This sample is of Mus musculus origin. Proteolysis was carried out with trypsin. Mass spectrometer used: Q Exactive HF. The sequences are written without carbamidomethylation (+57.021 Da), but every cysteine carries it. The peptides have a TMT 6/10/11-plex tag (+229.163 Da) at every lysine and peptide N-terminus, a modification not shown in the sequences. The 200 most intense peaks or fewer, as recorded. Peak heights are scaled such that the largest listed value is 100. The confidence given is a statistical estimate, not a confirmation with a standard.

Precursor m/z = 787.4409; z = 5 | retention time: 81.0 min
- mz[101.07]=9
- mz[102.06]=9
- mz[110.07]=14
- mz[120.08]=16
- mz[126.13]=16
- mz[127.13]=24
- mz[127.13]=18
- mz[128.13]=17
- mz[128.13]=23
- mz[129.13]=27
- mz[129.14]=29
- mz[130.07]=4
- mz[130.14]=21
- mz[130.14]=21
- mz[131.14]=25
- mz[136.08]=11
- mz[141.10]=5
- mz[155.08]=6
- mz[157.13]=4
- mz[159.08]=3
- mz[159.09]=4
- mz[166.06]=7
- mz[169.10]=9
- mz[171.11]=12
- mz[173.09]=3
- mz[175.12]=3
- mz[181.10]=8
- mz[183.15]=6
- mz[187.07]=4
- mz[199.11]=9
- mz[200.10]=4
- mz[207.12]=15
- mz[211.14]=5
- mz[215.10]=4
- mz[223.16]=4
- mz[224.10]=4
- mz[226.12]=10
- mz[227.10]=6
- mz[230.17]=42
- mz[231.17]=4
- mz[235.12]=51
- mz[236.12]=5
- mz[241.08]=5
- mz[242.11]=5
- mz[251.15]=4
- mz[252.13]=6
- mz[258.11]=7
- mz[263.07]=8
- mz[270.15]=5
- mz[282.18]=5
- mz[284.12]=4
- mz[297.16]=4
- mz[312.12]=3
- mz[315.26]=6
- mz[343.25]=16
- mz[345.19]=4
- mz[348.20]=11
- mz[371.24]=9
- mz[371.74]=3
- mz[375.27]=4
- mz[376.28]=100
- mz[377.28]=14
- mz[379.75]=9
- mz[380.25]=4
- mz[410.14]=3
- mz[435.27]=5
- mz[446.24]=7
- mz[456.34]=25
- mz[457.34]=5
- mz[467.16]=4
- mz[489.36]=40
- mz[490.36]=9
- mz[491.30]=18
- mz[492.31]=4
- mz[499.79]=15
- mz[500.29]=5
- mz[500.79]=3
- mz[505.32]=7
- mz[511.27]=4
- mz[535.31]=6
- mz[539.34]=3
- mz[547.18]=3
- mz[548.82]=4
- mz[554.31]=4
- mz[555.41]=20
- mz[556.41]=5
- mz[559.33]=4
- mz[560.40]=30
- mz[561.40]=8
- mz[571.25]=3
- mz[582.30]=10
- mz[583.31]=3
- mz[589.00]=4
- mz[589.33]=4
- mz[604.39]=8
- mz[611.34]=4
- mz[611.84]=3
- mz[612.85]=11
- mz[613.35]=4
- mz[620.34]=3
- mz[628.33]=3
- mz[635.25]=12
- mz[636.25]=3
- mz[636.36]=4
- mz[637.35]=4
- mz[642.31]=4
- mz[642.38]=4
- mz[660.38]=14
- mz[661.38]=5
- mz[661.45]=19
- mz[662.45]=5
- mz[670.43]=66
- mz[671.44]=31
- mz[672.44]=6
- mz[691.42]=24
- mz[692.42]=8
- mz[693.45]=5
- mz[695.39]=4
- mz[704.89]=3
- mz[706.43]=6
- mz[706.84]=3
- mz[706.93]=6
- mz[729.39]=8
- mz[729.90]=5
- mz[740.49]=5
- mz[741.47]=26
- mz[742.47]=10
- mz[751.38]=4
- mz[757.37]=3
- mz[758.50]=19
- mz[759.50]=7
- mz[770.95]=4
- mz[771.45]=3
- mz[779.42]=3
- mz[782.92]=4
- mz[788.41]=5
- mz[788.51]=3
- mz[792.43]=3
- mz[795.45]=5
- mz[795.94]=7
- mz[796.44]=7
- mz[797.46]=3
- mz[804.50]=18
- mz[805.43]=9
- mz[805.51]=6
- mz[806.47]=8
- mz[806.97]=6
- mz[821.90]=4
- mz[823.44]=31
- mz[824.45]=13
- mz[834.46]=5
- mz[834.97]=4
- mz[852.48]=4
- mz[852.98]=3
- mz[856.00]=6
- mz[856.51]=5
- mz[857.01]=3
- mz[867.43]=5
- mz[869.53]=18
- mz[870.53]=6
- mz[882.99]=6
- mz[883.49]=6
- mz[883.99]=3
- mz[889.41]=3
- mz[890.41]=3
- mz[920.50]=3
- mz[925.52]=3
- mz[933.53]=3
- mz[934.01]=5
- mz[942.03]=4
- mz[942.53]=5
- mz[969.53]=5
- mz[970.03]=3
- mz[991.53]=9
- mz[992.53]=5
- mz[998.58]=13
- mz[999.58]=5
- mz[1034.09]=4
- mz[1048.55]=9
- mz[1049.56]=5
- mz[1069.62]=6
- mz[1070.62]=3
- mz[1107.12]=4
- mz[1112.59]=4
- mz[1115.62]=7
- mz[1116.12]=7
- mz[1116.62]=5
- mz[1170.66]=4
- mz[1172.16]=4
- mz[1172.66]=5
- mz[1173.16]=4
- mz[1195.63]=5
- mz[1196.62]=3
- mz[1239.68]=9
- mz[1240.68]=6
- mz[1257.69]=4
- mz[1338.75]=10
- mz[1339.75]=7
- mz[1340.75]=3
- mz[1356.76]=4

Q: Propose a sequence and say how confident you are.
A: IIVDAQEATSVPHIYAIGDVAEGRPELTPTAIK, 99%

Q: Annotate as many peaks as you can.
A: 376.28 is y1, 489.36 is y2, 560.40 is y3, 661.45 is y4, 758.50 is y5, 379.75 is y5 2+, 706.43 is y11 2+, 770.95 is y12 2+, 806.47 is y13 2+, 856.00 is y14 2+, 942.03 is y16 2+, 1034.09 is y18 2+, 1115.62 is y19 2+, 1172.16 is y20 2+, 1338.75 is y23 2+, 343.25 is b1, 456.34 is b2, 555.41 is b3, 670.43 is b4, 741.47 is b5, 869.53 is b6, 998.58 is b7, 1069.62 is b8, 1170.66 is b9, 1257.69 is b10, 1356.76 is b11, 795.94 is b13 2+, 852.48 is b14 2+, 934.01 is b15 2+, 969.53 is b16 2+, 740.49 is y5-H2O, 371.24 is y5-NH3 2+, 797.46 is y13-H2O 2+, 1107.12 is y19-NH3 2+, 1239.68 is b10-H2O, 315.26 is a1, 155.08 is internal AT-H2O, 159.08 is internal DA-CO, 171.11 is internal IG, 173.09 is internal AT, 181.10 is internal TP-H2O, 187.07 is internal DA, 199.11 is internal TP, 200.10 is internal AQ, 207.12 is internal PH-CO, 215.10 is internal VD, 223.16 is internal HI-CO, 227.10 is internal PE, 235.12 is internal PH, 251.15 is internal HI, 252.13 is internal PTA-H2O, 258.11 is internal QE, 270.15 is internal PTA, 348.20 is internal PHI, 511.27 is internal PHIY, 582.30 is internal PHIYA, 695.39 is internal PHIYAI, 101.07 is imm(Q), 102.06 is imm(E), 110.07 is imm(H), 136.08 is imm(Y), 230.17 is cleaved tag, 126.13 is reporter ion, 127.13 is reporter ion, 127.13 is reporter ion, 128.13 is reporter ion, 128.13 is reporter ion, 129.13 is reporter ion, 129.14 is reporter ion, 130.14 is reporter ion, 130.14 is reporter ion, 131.14 is reporter ion, 231.17 is cleaved tag isotope, 236.12 is internal PH isotope, 371.74 is y5-NH3 2+ isotope, 377.28 is y1 isotope, 380.25 is y5 2+ isotope, 457.34 is b2 isotope, 490.36 is y2 isotope, 556.41 is b3 isotope, 561.40 is y3 isotope, 583.31 is internal PHIYA isotope, 662.45 is y4 isotope, 671.44 is b4 isotope, 672.44 is b4 2nd isotope, 706.93 is y11 2+ isotope, 742.47 is b5 isotope, 759.50 is y5 isotope, 771.45 is y12 2+ isotope, 796.44 is b13 2+ isotope, 806.97 is y13 2+ isotope, 852.98 is b14 2+ isotope, 856.51 is y14 2+ isotope, 857.01 is y14 2+ 2nd isotope, 870.53 is b6 isotope, 942.53 is y16 2+ isotope, 970.03 is b16 2+ isotope, 999.58 is b7 isotope, 1070.62 is b8 isotope, 1116.12 is y19 2+ isotope, 1116.62 is y19 2+ 2nd isotope, 1172.66 is y20 2+ isotope, 1173.16 is y20 2+ 2nd isotope, 1240.68 is b10-H2O isotope